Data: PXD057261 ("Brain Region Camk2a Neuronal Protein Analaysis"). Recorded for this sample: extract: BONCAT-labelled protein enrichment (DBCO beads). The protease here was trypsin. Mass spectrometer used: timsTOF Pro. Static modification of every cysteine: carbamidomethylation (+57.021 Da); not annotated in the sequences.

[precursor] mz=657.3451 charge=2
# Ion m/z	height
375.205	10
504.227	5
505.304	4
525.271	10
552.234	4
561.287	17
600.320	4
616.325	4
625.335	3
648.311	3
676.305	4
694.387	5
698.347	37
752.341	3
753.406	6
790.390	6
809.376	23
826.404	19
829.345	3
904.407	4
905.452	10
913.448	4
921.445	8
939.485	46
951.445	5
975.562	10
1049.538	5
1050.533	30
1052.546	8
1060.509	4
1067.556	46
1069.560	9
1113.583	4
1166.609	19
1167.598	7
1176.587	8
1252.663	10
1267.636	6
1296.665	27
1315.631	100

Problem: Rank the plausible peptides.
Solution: FVQLQHGEIDK - 0.99

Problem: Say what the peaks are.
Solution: 375.205 (b3); 525.271 (y9-H2O++); 561.287 (y5); 698.347 (y6); 753.406 (b6); 809.376 (y7-NH3); 826.404 (y7); 921.445 (b8-H2O); 939.485 (b8); 1049.538 (y9-H2O); 1050.533 (y9-NH3); 1052.546 (b9); 1067.556 (y9); 1166.609 (y10); 1167.598 (b10)

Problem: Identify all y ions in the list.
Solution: y5, y6, y7, y9 and y10.

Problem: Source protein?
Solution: Cytoplasmic polyadenylation element-binding protein 4 (Cpeb4, Q7TN98), residues 643 to 653.

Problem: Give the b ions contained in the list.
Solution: b3, b6, b8, b9 and b10.

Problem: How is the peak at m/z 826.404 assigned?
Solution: The peak at m/z 826.404 is assigned to y7, which represents the last 7 residues (QHGEIDK), charge 1+.